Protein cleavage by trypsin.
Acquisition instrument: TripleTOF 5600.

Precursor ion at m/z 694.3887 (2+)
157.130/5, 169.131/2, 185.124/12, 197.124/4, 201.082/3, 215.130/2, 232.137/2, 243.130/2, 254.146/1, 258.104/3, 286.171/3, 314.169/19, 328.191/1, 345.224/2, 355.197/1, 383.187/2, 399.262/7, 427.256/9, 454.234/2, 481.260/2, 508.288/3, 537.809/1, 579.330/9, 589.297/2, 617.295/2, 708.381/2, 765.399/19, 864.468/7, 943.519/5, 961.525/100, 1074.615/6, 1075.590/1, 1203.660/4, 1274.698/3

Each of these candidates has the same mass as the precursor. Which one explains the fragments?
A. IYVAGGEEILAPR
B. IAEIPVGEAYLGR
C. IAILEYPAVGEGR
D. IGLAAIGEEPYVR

B
How many b and y ions does each candidate match? 1 for A, 15 for B, 3 for C and 1 for D.

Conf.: very strong, 99%
Identified fragments: y2 = 232.137, a3 = 286.171, b3 = 314.169, y3 = 345.224, a4 = 399.262, b4 = 427.256, int(PVGEA) = 454.234, y9^2+ = 481.260, y4 = 508.288, y10^2+ = 537.809, y5 = 579.330, y6 = 708.381, y7 = 765.399, y8 = 864.468, y9-18 = 943.519, y9 = 961.525, y10 = 1074.615, y11 = 1203.660, y12 = 1274.698